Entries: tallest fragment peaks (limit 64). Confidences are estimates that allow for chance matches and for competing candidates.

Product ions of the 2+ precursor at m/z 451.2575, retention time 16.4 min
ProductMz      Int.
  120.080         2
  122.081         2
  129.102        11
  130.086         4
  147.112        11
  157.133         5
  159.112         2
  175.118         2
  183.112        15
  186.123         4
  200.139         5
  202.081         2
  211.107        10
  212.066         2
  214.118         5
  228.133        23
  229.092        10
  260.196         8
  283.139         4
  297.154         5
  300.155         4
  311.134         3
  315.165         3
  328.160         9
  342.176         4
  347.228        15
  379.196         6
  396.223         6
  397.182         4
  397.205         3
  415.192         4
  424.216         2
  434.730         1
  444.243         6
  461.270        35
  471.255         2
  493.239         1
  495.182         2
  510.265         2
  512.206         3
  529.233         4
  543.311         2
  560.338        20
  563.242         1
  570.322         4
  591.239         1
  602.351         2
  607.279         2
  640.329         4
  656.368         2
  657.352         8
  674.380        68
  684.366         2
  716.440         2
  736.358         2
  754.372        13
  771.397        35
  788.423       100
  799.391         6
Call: INNVNSLK
Estimated probability: 99%
Modified residues: none | Molecular formula: C38H68N12O13 | Mass error: -2.7 ppm | Intensity explained: 79% | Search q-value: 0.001 | Taxon: Spironucleus salmonicida
Ion assignments: y_1-H2O (129.10), y_1-NH3 (130.09), y_1 (147.11), int NV-CO (186.12), a_2 (200.14), int NS (202.08), b_2-NH3 (211.11), int NV (214.12), b_2 (228.13), int NN (229.09), y_2 (260.20), int NSL-H2O (297.15), int NSL (315.17), int NNV (328.16), b_3 (342.18), y_3 (347.23), int NVNS (415.19), b_4-NH3 (424.22), y_4-NH3 (444.24), y_4 (461.27), y_5-NH3 (543.31), y_5 (560.34), y_6-H2O (656.37), y_6-NH3 (657.35), y_6 (674.38), y_7-NH3 (771.40), y_7 (788.42)

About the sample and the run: The sample was taken from Spironucleus salmonicida. Sample details: extract: native anti-HA co-immunoprecipitation eluate. Protein cleavage by trypsin. The peptides were measured on Orbitrap Fusion Lumos.